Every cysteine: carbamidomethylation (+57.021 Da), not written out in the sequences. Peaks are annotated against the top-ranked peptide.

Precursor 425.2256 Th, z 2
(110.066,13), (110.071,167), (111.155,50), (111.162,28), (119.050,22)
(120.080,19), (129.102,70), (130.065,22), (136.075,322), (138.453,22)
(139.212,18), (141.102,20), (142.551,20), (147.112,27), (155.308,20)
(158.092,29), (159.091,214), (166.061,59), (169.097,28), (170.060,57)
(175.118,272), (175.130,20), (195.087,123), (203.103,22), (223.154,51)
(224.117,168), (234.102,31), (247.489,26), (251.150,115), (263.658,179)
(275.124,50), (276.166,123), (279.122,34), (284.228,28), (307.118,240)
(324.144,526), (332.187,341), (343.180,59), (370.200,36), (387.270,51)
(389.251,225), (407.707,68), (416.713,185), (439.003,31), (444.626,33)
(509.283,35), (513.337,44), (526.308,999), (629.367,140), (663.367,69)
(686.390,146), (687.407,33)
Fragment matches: immonium H = 110.071; y1-NH3 = 158.092; immonium W = 159.091; y1 = 175.118; HI-CO internal = 223.154; HI internal = 251.150; y4++ = 263.658; HH internal = 275.124; y2 = 276.166; b2 = 324.144; y5++ = 332.187; y3 = 389.251; p-NH3++ = 416.713; y4-NH3 = 509.283; y4 = 526.308; y5 = 663.367
Match: WHHITR
How sure: firm
Monoisotopic mass: 848.4406 Da | Error: -4.6 ppm | Explained intensity: 62% | Organism: Homo sapiens

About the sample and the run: Sample origin: Homo sapiens. The method of fragmentation was HCD.